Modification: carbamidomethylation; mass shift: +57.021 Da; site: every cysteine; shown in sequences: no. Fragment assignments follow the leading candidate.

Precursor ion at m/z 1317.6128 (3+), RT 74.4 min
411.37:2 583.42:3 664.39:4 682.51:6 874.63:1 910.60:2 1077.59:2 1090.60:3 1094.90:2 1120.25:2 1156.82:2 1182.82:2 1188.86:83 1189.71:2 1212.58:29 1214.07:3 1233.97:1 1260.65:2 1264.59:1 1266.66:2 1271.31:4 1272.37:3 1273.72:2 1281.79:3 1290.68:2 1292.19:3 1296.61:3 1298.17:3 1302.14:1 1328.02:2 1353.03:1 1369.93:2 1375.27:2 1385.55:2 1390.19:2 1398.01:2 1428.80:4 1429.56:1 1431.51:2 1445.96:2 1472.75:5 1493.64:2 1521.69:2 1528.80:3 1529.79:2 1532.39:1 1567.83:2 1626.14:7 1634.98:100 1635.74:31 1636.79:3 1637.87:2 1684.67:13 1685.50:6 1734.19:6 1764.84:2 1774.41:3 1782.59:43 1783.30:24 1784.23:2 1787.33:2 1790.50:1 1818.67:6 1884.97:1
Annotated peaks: y11 = 1260.65, y21²⁺ = 1214.07, y26²⁺ = 1472.75, y29²⁺ +PDL = 1634.98, y29³⁺ = 1090.60, y30²⁺ +V = 1684.67, y31³⁺ +V = 1156.82, y32²⁺ +P = 1782.59, y32³⁺ = 1188.86, y33²⁺ +A = 1818.67, y33³⁺ = 1212.58, b7 = 682.51, b13 = 1296.61, b7-H2O = 664.39
ID: DTVAPVVPDLSSDIDTSN[Deamidated]FDDLEEDKGDEETFPIPK
Match probability: 75%

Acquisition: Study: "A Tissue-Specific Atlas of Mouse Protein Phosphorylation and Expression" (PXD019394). Species of origin: Mus musculus. Conditions of this sample: run type: fraction series; material: brain; extract: whole proteome, in-gel tryptic digest; fraction: 3. Protease used: trypsin. Run on LTQ Orbitrap, fragmented with CID. The fragment scans are low resolution (about ±0.5 m/z).